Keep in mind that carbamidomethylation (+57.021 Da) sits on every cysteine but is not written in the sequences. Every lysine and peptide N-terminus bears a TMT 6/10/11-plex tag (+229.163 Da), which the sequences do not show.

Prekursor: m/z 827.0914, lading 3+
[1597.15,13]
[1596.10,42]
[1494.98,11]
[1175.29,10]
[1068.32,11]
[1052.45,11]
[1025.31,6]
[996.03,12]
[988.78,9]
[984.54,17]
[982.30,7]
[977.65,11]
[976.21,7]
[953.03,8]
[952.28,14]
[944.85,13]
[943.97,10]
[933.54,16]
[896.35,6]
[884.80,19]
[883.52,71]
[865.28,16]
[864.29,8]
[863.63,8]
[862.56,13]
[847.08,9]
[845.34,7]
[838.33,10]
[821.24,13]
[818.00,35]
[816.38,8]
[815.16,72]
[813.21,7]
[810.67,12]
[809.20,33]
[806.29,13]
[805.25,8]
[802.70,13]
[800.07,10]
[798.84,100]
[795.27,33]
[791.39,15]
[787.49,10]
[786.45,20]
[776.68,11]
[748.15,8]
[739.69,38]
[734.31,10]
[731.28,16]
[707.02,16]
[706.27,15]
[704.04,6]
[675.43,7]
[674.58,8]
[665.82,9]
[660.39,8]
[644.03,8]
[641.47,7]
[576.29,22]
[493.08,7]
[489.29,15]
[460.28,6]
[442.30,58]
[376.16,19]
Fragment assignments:
376.16 → y1
442.30 → y6++
489.29 → y2
576.29 → y3
748.15 → b13++
786.45 → y5
787.49 → y5 isotope
798.84 → b14++
818.00 → y13++
821.24 → p-H2O+++
838.33 → b15-H2O++
845.34 → b7
883.52 → y6
896.35 → b16++
952.28 → b17++
984.54 → y7
996.03 → b18++
1052.45 → b19++ or y18-H2O++
Top hit: AGSDGDIMDSSTETPPISIK (prob. 0.90)
Modified residues: only the fixed ones
Formula: C99[13C]8H177N23[15N]2O39S
Error: -1.7 ppm
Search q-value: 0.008
Protein's organism: Mus musculus
Stretches of unproven order: A1-I7, M8-E13

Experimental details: The study covers Homo sapiens and Mus musculus. Recorded for this sample: material: hippocampus; tmt channels: Ubqln2 knockout and wild type littermates mixed; method: TMT10-plex SPS-MS3, Orbitrap Fusion; fraction: 11. Digestion enzyme: trypsin. Fragmentation: CID. Low-resolution MS/MS; allow 0.5 m/z on fragment masses.